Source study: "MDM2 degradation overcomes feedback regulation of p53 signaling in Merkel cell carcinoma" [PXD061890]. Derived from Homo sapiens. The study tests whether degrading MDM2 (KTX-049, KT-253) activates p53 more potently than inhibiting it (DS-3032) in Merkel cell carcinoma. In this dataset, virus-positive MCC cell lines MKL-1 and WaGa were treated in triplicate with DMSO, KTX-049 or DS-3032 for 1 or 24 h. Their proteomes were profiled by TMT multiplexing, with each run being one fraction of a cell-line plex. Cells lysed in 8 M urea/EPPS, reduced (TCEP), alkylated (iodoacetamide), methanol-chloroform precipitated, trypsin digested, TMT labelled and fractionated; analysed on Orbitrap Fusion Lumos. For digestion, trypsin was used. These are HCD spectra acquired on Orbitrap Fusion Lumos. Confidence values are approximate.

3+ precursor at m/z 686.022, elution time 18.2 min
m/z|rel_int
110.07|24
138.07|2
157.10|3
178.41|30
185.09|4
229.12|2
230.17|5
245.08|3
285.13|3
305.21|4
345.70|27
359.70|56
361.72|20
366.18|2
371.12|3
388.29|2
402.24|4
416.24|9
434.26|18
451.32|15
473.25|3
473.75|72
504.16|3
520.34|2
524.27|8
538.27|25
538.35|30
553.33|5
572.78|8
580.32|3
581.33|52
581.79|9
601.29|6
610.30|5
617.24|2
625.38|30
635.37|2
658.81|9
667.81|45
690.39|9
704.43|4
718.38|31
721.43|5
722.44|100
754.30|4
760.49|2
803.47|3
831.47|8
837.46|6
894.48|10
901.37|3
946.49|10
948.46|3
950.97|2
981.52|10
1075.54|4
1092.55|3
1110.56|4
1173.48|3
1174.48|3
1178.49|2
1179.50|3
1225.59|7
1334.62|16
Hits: {"[+304.2071]-EFHLN[+0.9840]ESGDPSSK[+304.2071]": "almost certain"}
Modifications: a TMTpro tag on the N-terminus, deamidation on N5 and a TMTpro tag on K13
Formula: C77[13C]14H140N18[15N]4O31
Matched intensity: 85%
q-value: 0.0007
Observed mass: 2055.044 Da
Annotated peaks: 110.07 -> Imm-H; 157.10 -> internal-PS-CO; 185.09 -> internal-PS; 229.12 -> internal-LN[+0.9840]; 245.08 -> internal-N[+0.9840]E; 285.13 -> internal-FH; 305.21 -> intact tag; 359.70 -> b3²⁺; 361.72 -> y4²⁺; 366.18 -> internal-HLN[+0.9840]; 416.24 -> b4²⁺; 434.26 -> b1; 451.32 -> y1; 473.75 -> b5²⁺; 520.34 -> y2-H2O; 538.27 -> b6²⁺; 538.35 -> y2; 553.33 -> a2; 572.78 -> b7-H2O²⁺; 581.33 -> b2; 581.79 -> b7²⁺; 601.29 -> b8-H2O²⁺; 610.30 -> b8²⁺; 625.38 -> y3; 658.81 -> b9-H2O²⁺; 667.81 -> b9²⁺; 690.39 -> a3; 704.43 -> y4-H2O; 718.38 -> b3; 722.44 -> y4; 803.47 -> a4; 831.47 -> b4; 837.46 -> y5; 894.48 -> y6; 946.49 -> b5; 981.52 -> y7; 1075.54 -> b6; 1092.55 -> y8-H2O; 1110.56 -> y8; 1225.59 -> y9; 1334.62 -> b9